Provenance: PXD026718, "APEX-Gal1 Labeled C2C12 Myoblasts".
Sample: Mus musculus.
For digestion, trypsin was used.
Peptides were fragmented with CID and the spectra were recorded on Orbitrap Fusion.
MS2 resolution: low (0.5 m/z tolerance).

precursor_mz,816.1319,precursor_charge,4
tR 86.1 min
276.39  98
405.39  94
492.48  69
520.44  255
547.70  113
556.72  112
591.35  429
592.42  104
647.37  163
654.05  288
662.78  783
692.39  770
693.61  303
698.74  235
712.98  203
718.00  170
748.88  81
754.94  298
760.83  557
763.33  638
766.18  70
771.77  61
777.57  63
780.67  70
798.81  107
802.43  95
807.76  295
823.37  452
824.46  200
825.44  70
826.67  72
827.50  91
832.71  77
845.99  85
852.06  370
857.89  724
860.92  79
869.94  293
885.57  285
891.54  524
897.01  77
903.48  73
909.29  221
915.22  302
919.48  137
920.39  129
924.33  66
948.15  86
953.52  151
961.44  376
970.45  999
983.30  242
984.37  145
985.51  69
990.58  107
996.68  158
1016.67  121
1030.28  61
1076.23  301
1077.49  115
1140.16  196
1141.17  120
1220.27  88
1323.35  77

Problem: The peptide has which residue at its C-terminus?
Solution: R, that is, arginine.

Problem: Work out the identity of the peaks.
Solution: y(3) (405.39); y(8)^2 (492.48); y(5) (591.35); y(5) isotope (592.42); b(15)^3 (647.37); y(6) (692.39); b(10)^2 (698.74); y(12)^2 (712.98); b(17)^3 (718.00); b(18)^3 (760.83); b(11)^2 (763.33); y(13)^2 (777.57); y(7) (823.37); y(7) isotope (824.46); b(13)-H2O^2 (845.99); b(20)^3 (857.89); b(21)^3 (891.54); b(22)^3 (915.22); b(14)^2 (919.48); b(15)^2 (970.45); y(8) (983.30); y(8) isotope (984.37); b(17)^2 (1076.23); b(18)^2 (1140.16); b(19)^2 (1220.27)

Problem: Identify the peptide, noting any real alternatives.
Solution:
* SQEMVHLVNK(+229.16)EPSETPDQC(+57.02)MTADETR	0.99

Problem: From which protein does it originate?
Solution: CD44 antigen (Cd44, P15379), residues 742 to 767.